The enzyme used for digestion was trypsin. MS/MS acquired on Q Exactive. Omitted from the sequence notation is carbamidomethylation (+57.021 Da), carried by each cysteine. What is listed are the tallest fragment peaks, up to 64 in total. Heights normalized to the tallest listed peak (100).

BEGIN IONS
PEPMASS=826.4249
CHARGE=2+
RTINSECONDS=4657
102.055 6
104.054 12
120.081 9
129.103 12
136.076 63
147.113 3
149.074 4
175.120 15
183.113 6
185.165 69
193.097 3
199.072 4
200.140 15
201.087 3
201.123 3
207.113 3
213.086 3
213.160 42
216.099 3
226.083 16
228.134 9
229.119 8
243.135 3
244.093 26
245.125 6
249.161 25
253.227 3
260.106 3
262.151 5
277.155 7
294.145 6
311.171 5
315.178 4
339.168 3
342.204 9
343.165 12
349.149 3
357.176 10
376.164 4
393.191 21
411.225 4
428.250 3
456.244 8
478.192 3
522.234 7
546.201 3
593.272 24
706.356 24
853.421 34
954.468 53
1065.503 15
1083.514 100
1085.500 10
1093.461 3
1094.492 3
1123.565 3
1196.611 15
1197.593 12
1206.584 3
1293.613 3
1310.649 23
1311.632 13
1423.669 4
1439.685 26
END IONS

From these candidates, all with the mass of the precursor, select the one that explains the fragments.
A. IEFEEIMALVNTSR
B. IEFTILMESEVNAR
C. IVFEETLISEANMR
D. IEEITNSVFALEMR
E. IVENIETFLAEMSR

Option: E; peptide: IVENIETFLAEMSR.

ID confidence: near certain, 99%
Interpreted peaks: y1 +R 175.120, y2 +S 262.151, y3 +M 393.191, y4 +E 522.234, y5 +A 593.272, y6 +L 706.356, y7 +F 853.421, y8 +T 954.468, y9 +E 1083.514, y10 +I 1196.611, y11 +N 1310.649, y12 +E 1439.685, b2 +IV 213.160, b3 +E 342.204, b4 +N 456.244, y2-NH3 245.125, y3-NH3 376.164, y9-H2O 1065.503, y11-NH3 1293.613, a2 185.165, a4 428.250, internal NI-CO 200.140, internal AE 201.087, internal VE-CO 201.123, internal EN-CO 216.099, internal EN-H2O 226.083, internal NI 228.134, internal VE 229.119, internal IE 243.135, internal EN 244.093, internal ENI-H2O 339.168, internal VEN 343.165, internal ENI 357.176, immonium E 102.055, immonium M 104.054, immonium F 120.081